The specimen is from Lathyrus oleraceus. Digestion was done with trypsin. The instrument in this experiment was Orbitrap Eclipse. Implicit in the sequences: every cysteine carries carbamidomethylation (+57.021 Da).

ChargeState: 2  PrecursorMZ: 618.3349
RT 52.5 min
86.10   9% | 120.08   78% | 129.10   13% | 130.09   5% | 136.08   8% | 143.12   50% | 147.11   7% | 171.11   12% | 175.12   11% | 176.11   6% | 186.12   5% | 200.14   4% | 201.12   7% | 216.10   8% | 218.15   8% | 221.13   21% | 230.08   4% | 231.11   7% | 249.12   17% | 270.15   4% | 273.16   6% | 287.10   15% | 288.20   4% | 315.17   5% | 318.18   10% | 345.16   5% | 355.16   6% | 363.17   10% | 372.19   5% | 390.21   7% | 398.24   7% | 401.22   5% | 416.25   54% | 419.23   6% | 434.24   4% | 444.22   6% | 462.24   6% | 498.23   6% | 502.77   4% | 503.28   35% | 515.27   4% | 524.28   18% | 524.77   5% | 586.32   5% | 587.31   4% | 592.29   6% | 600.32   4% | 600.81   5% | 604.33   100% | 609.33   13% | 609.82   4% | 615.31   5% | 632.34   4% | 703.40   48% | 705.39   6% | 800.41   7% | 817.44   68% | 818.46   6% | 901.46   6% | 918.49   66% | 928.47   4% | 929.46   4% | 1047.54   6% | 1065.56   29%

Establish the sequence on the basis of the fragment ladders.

The precursor sits at m/z 618.3349 with charge 2+, so the neutral mass is 1234.655 Da.

y series, C-terminal residue first, counted from water plus a proton (19.018):
y1 147.11: +128.09 = K
y2 218.15: +71.04 = A
y4 416.25: +198.10 = possibly P + T (order not shown)
y5 503.28: +87.03 = S
y6 604.33: +101.05 = T
y7 703.40: +99.07 = V
y8 817.44: +114.04 = N
y9 918.49: +101.05 = T
y10 1065.56: +147.07 = F
MH+ minus the last y ion: 170.10 = possibly A + V, or G + L/I (order not shown)

b fragments, read from the N-terminus, starting with one proton (1.007):
b2 171.11: +170.10 = possibly A + V, or G + L/I (order not shown)
b3 318.18: +147.07 = F
b4 419.23: +101.05 = T
b6 632.34: +213.11 = possibly G + R, or N + V (order not shown)

Partial sequence: <170.10>FTNVTS<198.10>AK.

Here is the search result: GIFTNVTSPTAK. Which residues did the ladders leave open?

GI weighs 170.106, for the gap of 170.10.
PT weighs 198.100, for the gap of 198.10.
Its calculated mass is 1234.656 Da, and the precursor gives 1234.655.

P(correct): 0.99
Identified fragments: y1 at 147.11, y2 at 218.15, y4 at 416.25, y5 at 503.28, y6 at 604.33, y7 at 703.40, y8 at 817.44, y9 at 918.49, y10 at 1065.56, b2 at 171.11, b3 at 318.18, b4 at 419.23, b6 at 632.34, y1-H2O at 129.10, y1-NH3 at 130.09, y2-H2O at 200.14, y2-NH3 at 201.12, y4-H2O at 398.24, y6-H2O at 586.32, y8-NH3 at 800.41, y9-NH3 at 901.46, y10-H2O at 1047.54, y10-H2O++ at 524.28, y10-NH3++ at 524.77, b4-H2O at 401.22, b5-H2O at 515.27, b6-NH3 at 615.31, a2 at 143.12, precursor-H2O++ at 609.33, precursor-NH3++ at 609.82, int. TN at 216.10, int. FT-CO at 221.13, int. FT-H2O at 231.11, int. FT at 249.12, int. PTA at 270.15, int. TNV at 315.17, int. FTN-H2O at 345.16, int. FTN at 363.17, int. FTNV at 462.24, Imm-L/I at 86.10, Imm-F at 120.08